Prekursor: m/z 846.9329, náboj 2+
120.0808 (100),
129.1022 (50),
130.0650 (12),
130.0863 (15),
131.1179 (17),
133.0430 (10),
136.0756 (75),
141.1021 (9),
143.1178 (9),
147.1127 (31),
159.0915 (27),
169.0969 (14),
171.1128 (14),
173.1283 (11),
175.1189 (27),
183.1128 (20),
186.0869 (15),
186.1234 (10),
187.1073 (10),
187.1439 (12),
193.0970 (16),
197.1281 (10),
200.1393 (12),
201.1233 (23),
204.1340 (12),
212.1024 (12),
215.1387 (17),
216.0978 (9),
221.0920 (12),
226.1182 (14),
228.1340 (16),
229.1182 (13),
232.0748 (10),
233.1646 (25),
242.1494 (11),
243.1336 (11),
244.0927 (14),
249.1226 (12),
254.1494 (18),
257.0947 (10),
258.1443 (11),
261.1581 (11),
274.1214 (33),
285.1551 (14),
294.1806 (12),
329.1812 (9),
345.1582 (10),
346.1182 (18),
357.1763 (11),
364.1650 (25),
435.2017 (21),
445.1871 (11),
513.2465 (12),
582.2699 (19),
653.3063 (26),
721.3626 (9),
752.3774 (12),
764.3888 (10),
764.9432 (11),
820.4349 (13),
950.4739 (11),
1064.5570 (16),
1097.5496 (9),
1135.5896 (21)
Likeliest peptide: LC(cam)ANVAAQIVAFAC(cam)GK - 0.99
Mods: carbamidomethylation on C2 and carbamidomethylation on C14
Chemical formula: C73H121N21O21S2
Theoretical neutral mass: 1691.8487 Da
Error: +1.5 ppm
Intensity explained: 42%
Backbone bonds with an ion: 11 of 15
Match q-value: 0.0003
Residues whose order the peaks leave open: L1-C2, N4-V5, A7-I9
Fragment ions:
y1: 147.1127
y2: 204.1340
y3: 364.1650
y4: 435.2017
y5: 582.2699
y6: 653.3063
y7: 752.3774
y10: 1064.5570
y11: 1135.5896
b2: 274.1214
b3: 345.1582
y1-H2O: 129.1022
y1-NH3: 130.0863
y2-H2O: 186.1234
y2-NH3: 187.1073
internal VAA: 242.1494
internal ANV: 285.1551
internal C(cam)AN: 346.1182
internal C(cam)ANV: 445.1871
F immonium: 120.0808
C(cam) immonium: 133.0430

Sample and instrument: Proteins were cut into peptides with trypsin. Fragmentation was carried out by HCD, with Q Exactive as the instrument.